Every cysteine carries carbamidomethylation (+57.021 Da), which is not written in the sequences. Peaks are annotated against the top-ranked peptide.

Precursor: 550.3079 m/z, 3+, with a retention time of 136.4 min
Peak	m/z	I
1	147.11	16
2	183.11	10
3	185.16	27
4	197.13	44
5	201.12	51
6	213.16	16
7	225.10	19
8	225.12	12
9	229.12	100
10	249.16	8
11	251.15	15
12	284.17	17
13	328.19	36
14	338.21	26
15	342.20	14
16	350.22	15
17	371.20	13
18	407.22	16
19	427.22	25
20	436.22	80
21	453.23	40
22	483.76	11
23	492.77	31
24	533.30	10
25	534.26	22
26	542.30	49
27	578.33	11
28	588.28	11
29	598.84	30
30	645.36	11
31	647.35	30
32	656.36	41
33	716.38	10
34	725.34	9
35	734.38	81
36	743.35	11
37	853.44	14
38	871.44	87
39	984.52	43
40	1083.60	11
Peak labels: 147.11 [y1+], 284.17 [y2+], 371.20 [y3+], 534.26 [y4+], 647.35 [y5+], 734.38 [y6+], 871.44 [y7+], 436.22 [y7++], 984.52 [y8+], 492.77 [y8++], 1083.60 [y9+], 542.30 [y9++], 598.84 [y10++], 656.36 [y11++], 225.12 [b2+], 338.21 [b3+], 453.23 [b4+], 716.38 [y6-H2O+], 853.44 [y7-H2O+], 427.22 [y7-H2O++], 483.76 [y8-H2O++], 533.30 [y9-H2O++], 197.13 [a2+], 183.11 [int SL-H2O], 185.16 [int IV-CO], 201.12 [int SL], 213.16 [int IV], 225.10 [int HS], 229.12 [int LD], 251.15 [int IH], 328.19 [int DIV], 342.20 [int LLD], 350.22 [int VIH]
Shortlist:
1) (-17.03)-QLLDIVIHSLYSHK (99%)
PTMs: cyclisation to pyroglutamate on the N-terminus | Calculated mass: 1647.8984 Da | Precursor mass error: +2.1 ppm | Intensity explained: 93% | Backbone bonds with an ion: 12 of 13 | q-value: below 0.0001 | Species: Bdellovibrio bacteriovorus | Measured neutral mass: 1647.902 Da | Residues the ladder does not order: Q1-L2

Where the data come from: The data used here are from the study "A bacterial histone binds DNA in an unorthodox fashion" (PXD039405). Experimental condition: organism: Bdellovibrio bacteriovorus; material: cells; extract: whole cell extract; method: Q Exactive, HCD, 120 min gradient. Digest: trypsin. For these spectra the fragmentation method was HCD.